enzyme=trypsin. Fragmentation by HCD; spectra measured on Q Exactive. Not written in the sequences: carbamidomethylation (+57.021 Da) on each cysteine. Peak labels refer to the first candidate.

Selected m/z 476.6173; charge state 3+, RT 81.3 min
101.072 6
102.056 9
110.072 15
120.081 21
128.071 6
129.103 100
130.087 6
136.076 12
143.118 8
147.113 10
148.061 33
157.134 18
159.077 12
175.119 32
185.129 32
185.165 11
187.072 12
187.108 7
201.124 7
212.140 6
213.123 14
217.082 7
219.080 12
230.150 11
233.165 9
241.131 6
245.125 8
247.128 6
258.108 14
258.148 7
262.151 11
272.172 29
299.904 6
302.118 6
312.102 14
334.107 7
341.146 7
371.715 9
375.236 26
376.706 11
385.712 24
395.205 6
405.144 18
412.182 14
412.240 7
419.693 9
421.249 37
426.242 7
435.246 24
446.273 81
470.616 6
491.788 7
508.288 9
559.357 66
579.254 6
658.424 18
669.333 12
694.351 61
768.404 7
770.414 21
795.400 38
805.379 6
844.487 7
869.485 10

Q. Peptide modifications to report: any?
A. No, none to report.

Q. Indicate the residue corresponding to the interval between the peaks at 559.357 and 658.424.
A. Peak-to-peak difference 99.067; matches valine (V), residue mass 99.068.

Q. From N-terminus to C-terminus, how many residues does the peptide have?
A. It has 13 residues.

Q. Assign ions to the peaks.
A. [(102.056, "immonium E"), (175.119, "y1"), (241.131, "b2-NH3"), (245.125, "y2-NH3"), (262.151, "y2"), (375.236, "y3"), (376.706, "b7-H2O^2+"), (385.712, "b7^2+"), (426.242, "b8-H2O^2+"), (435.246, "b8^2+"), (446.273, "y4"), (470.616, "parent-H2O^3+"), (491.788, "b9^2+"), (559.357, "y5"), (658.424, "y6"), (770.414, "b7"), (844.487, "y8"), (869.485, "b8")]

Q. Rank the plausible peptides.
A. TRKPTGEVLAISR (0.99)

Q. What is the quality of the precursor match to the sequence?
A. The calculated value is m/z 476.6158, and the resulting error is +3.1 ppm.

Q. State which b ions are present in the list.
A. b7, b8 and b9.